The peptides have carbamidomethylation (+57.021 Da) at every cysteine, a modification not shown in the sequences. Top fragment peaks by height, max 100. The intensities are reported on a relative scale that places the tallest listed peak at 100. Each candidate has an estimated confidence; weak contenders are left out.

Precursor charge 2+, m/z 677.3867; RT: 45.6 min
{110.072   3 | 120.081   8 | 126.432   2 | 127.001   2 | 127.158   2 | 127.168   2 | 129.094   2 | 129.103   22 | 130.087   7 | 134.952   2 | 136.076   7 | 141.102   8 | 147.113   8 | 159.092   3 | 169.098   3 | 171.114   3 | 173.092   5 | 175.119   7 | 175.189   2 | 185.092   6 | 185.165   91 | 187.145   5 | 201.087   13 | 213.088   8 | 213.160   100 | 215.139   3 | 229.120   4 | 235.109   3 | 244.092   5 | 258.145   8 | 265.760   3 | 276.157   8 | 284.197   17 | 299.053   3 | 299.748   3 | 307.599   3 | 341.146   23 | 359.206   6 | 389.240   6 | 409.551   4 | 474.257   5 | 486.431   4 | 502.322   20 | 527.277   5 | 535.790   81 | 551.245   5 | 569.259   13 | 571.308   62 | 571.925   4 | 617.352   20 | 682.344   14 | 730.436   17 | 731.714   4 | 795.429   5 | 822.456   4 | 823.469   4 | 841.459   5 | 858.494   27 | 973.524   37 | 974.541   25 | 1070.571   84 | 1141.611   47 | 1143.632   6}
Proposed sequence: LVAPDQLDLLEK [99%]
Mods: none | Formula: C61H104N14O20 | Precursor mass error: +2.7 ppm | Matched intensity: 82% | From protein: CASP8 and FADD-like apoptosis regulator (CFLAR, O15519) | Position in protein: 143-154 | Organism: Homo sapiens | Observed mass: 1352.759 Da | Order taken from the database: L1-V2
Interpreted peaks:
m/z 129.10: y1-H2O+
m/z 130.09: y1-NH3+
m/z 141.10: internal-AP-CO
m/z 147.11: y1+
m/z 169.10: internal-AP
m/z 171.11: internal-VA
m/z 185.09: internal-PD-CO
m/z 185.17: a2+
m/z 213.09: internal-PD
m/z 213.16: b2+
m/z 229.12: internal-LD
m/z 244.09: internal-DQ
m/z 258.15: y2-H2O+
m/z 276.16: y2+
m/z 284.20: b3+
m/z 341.15: internal-PDQ
m/z 389.24: y3+
m/z 502.32: y4+
m/z 527.28: y9-NH3++
m/z 535.79: y9++
m/z 569.26: internal-PDQLD
m/z 571.31: y10++
m/z 617.35: y5+
m/z 682.34: internal-PDQLDL
m/z 730.44: y6+
m/z 841.46: y7-NH3+
m/z 858.49: y7+
m/z 973.52: y8+
m/z 1070.57: y9+
m/z 1141.61: y10+

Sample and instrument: The sample originates from Homo sapiens. Fragmentation mode: HCD.